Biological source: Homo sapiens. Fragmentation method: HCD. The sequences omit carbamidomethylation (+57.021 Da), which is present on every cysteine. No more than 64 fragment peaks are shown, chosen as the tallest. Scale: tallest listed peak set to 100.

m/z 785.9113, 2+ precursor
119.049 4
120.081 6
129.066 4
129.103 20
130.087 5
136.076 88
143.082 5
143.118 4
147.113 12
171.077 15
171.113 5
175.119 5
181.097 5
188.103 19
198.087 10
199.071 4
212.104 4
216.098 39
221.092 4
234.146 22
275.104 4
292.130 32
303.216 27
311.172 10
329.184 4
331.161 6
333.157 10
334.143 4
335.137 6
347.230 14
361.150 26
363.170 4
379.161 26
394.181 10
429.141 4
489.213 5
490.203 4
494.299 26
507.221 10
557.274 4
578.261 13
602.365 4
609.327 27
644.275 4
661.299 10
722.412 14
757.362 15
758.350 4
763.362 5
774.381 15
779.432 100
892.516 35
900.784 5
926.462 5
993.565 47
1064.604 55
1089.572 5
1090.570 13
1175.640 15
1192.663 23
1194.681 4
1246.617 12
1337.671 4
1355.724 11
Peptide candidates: {"NTYQATIGIDFLSK": "99%"}
Modified residues: none; Calculated mass: 1569.8039 Da; Precursor error: +2.7 ppm; Share of listed intensity explained: 78%; Precursor neutral mass: 1569.808 Da; Stretches of unproven order: N1-T2
Marked peaks: 120.08 = F immonium, 129.10 = y(1)-H2O, 130.09 = y(1)-NH3, 136.08 = Y immonium, 143.12 = internal IG-CO, 147.11 = y(1), 171.11 = internal IG, 188.10 = a(2), 198.09 = b(2)-H2O, 199.07 = b(2)-NH3, 216.10 = b(2), 234.15 = y(2), 292.13 = internal YQ, 347.23 = y(3), 361.15 = b(3)-H2O, 363.17 = internal YQA, 379.16 = b(3), 489.21 = b(4)-H2O, 494.30 = y(4), 507.22 = b(4), 578.26 = b(5), 609.33 = y(5), 661.30 = b(6)-H2O, 722.41 = y(6), 774.38 = b(7)-H2O, 779.43 = y(7), 892.52 = y(8), 993.57 = y(9), 1064.60 = y(10), 1175.64 = y(11)-NH3, 1192.66 = y(11), 1337.67 = b(12), 1355.72 = y(12)